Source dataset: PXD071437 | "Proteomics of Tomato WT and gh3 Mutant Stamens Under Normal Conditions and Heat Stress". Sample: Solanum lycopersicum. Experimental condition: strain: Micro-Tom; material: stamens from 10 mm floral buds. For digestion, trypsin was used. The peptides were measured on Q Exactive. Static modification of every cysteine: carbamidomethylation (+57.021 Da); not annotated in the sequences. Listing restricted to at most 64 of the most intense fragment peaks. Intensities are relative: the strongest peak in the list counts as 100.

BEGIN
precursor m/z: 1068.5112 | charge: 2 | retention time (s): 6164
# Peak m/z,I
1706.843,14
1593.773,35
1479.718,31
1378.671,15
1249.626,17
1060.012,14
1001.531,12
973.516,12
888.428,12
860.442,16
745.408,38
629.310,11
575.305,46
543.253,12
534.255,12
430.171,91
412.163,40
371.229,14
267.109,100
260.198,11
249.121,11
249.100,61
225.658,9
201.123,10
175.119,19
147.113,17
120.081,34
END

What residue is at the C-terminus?
That is lysine (K).

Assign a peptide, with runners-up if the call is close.
EHYLNTEEFIDAVADELK (prob. 0.99)

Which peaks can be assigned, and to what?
[(120.081, "imm F"), (147.113, "y1"), (249.100, "b2-H2O"), (260.198, "y2"), (267.109, "b2"), (371.229, "y3-H2O"), (412.163, "b3-H2O"), (430.171, "b3"), (543.253, "b4"), (575.305, "y5"), (745.408, "y7"), (860.442, "y8"), (973.516, "y9"), (1249.626, "y11"), (1378.671, "y12"), (1479.718, "y13"), (1593.773, "y14"), (1706.843, "y15")]

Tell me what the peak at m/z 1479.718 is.
m/z 1479.718 is assigned as y13, that is, the last 13 residues (TEEFIDAVADELK), charge 1+.

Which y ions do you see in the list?
y1, y2, y5, y7, y8, y9, y11, y12, y13, y14 and y15.